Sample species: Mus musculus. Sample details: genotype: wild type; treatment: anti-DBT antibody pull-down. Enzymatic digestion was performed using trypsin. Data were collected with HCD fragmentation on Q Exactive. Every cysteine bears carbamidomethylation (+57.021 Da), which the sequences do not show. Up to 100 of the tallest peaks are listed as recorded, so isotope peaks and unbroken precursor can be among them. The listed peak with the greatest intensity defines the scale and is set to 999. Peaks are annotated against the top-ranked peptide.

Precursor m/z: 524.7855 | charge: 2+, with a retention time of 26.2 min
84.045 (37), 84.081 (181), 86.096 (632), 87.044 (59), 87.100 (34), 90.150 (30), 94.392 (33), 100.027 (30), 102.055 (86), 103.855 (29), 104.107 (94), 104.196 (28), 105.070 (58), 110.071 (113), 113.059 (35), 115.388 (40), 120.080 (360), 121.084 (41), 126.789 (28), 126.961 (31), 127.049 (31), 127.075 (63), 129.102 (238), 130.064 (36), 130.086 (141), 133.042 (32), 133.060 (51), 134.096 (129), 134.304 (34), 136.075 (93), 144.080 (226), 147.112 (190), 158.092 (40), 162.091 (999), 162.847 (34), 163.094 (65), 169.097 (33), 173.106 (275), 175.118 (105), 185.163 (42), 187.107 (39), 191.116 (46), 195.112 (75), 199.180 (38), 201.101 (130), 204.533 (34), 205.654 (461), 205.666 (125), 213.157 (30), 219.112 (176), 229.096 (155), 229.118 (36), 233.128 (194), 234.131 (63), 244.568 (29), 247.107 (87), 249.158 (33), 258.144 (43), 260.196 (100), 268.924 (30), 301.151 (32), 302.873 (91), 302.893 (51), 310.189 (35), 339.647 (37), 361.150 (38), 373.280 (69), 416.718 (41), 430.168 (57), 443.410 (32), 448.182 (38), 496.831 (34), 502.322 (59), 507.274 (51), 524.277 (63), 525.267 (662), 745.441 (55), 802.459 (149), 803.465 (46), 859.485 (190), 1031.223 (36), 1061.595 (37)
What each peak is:
162.091 a1
86.096 Imm-L/I
120.080 Imm-F
129.102 y1-H2O
859.485 y9
147.112 y1
84.081 Imm-K-NH3
219.112 a2
229.096 b2-H2O
802.459 y8
130.086 y1-NH3
260.196 y2
247.107 b2
102.055 Imm-E
373.280 y3
163.094 a1 iso1
502.322 y4
430.168 b5-H2O
745.441 y7
803.465 y8 iso1
121.084 Imm-F iso1
187.107 int SV
448.182 b5
361.150 b4
84.045 Imm-E-H2O
229.118 int VE
87.100 Imm-L/I iso1
169.097 int SV-H2O
301.151 int GGSV
Best hit: (ac)-FGGGSVELLK (fairly confident, 90%)
Molecular formula: C48H77N11O15; Precursor mass error: -3.4 ppm; Backbone bonds with an ion: 9 of 9; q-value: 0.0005; From protein: Trifunctional enzyme subunit alpha, mitochondrial (Hadha, Q8BMS1); Protein positions: 611-620; Species: Mus musculus; Precursor neutral mass: 1047.556 Da